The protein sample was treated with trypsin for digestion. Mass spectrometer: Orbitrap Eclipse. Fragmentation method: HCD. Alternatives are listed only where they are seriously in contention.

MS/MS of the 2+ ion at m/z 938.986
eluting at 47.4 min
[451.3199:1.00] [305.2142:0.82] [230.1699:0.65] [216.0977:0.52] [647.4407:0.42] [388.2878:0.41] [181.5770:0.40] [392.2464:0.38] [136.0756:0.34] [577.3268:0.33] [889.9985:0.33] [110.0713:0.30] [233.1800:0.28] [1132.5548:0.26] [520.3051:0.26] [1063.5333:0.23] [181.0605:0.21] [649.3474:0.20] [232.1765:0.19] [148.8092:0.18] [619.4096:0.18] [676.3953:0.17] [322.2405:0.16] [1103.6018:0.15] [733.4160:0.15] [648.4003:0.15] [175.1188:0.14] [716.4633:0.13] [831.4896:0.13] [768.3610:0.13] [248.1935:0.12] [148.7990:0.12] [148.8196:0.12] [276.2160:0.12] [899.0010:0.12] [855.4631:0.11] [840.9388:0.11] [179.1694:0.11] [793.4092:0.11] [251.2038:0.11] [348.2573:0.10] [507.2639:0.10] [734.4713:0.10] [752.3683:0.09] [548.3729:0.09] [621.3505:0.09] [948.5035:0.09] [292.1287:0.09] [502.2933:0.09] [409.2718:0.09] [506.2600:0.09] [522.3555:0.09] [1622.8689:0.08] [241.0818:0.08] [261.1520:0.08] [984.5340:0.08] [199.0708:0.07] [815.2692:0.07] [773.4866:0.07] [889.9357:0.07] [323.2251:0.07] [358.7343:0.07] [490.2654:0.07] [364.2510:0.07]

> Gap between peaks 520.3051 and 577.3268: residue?
Difference 57.0217, in line with glycine (G) (residue mass 57.0215).

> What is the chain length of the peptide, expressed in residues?
Number of residues: 12.

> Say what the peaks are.
- 451.3199: y1
- 647.4407: y3
- 392.2464: b1
- 520.3051: b2
- 577.3268: b3
- 676.3953: b4
- 733.4160: b5
- 948.5035: b7
- 1063.5333: b8
- 716.4633: y4-H3PO4
- 831.4896: y5-H3PO4
- 1103.6018: y8-H3PO4
- 502.2933: b2-H2O
- 1132.5548: b9-H3PO4
- 364.2510: a1
- 648.4003: a4
- 889.9985: p-H3PO4++
- 305.2142: intact tag

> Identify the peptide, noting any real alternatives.
(+304.21)-SQGVGSQDS(+79.97)PVK(+304.21)
P(correct): 0.99
Could also be: none

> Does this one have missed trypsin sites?
The peptide contains none.

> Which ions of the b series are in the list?
b1, b2, b3, b4, b5, b7 and b8.

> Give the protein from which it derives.
Centrosomal protein of 152 kDa (Cep152, A2AUM9), residues 1587 to 1598.

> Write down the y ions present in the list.
y1 and y3.